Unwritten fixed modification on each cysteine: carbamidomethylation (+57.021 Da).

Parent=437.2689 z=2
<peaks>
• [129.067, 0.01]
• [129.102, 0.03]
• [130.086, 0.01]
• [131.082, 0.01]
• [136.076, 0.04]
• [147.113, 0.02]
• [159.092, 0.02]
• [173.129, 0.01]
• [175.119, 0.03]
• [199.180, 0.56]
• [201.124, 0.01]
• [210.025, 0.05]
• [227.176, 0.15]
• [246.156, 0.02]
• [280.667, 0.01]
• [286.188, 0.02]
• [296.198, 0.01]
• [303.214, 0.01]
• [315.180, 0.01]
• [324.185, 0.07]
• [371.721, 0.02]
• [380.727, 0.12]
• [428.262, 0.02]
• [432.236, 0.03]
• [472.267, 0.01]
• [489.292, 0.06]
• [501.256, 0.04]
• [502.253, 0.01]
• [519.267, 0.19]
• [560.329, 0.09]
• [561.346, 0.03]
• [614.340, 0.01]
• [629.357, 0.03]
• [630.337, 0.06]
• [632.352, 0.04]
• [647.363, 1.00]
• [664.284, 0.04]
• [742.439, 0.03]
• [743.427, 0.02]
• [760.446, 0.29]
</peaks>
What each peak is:
ion	m/z
y5	647.363
a2	199.180
y6	760.446
b2	227.176
y6 2+	380.727
y4	560.329
y5 2+	324.185
y5-NH3	630.337
y3	489.292
int SAWR	501.256
y1-H2O	129.102
y5-H2O	629.357
y6-H2O	742.439
y1	147.113
prec-H2O 2+	428.262
Imm-W	159.092
y6-NH3	743.427
y6-H2O 2+	371.721
y2-NH3	286.188
int LS-CO	173.129
y3-NH3	472.267
int LS	201.124
y2	303.214
y1-NH3	130.086
y5-H2O 2+	315.180
y4 2+	280.667
b3-H2O	296.198
Best hit: ILSAWRK
Probability: 99%
Not ruled out: none
Formula: C41H68N12O9
Monoisotopic mass: 872.5232 Da
Backbone bonds with an ion: 6 of 6
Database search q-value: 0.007
From protein: EGF-like domain-containing protein (LOC127374539, A0A8C4H5Z3)
Residues: 155-161
Measured neutral mass: 872.523 Da
Residues the ladder does not order: none

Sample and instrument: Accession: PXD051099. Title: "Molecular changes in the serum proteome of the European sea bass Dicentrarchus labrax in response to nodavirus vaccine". Derived from Dicentrarchus labrax. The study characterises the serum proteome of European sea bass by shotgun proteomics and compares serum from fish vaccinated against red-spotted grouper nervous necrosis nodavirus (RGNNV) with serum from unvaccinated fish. Conditions of this sample: material: blood serum. The digesting enzyme was trypsin. Spectra were acquired on Orbitrap Exploris 480.